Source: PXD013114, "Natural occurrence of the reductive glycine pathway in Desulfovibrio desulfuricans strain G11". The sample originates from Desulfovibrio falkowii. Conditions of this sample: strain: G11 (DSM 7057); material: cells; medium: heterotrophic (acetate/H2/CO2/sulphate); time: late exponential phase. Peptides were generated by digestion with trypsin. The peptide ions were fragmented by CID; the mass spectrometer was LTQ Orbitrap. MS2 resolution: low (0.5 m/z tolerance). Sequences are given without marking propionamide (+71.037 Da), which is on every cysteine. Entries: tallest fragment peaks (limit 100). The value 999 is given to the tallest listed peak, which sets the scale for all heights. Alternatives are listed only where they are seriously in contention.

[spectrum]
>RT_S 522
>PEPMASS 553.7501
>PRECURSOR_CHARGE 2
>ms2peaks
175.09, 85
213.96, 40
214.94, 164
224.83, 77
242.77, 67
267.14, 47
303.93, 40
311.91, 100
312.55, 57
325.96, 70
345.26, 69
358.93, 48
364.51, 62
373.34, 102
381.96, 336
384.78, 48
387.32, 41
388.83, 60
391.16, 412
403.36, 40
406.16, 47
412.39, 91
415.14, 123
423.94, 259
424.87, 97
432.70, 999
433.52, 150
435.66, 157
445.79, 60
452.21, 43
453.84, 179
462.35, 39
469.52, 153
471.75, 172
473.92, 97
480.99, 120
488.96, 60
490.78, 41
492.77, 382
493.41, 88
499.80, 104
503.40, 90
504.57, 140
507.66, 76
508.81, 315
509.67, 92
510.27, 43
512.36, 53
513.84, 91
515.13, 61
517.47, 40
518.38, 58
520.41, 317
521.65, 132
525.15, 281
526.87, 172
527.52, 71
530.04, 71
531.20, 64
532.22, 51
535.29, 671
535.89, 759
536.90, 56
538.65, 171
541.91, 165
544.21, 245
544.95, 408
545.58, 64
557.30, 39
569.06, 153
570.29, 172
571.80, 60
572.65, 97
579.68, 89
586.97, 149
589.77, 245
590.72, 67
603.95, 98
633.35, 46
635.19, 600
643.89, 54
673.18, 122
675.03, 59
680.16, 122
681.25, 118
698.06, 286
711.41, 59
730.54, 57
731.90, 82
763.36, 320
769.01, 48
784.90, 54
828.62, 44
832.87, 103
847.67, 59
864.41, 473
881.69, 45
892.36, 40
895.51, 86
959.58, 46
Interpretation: EITQDESER (confidence 99%)
Chemical formula: C43H71N13O21; Calculated mass: 1105.4887 Da; Mass error: -2.8 ppm; Matched intensity: 27%; Bond coverage: 6 of 8; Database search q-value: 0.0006; From protein: phosphoglycolate phosphatase (Defa_01440, A0ABQ0E4Q6); Position in protein: 67-75
Fragment matches:
- 432.70: y7^2
- 635.19: y5
- 864.41: y7
- 391.16: y3
- 544.95: prec-H2O^2
- 763.36: y6
- 520.41: y4
- 570.29: b5-NH3
- 175.09: y1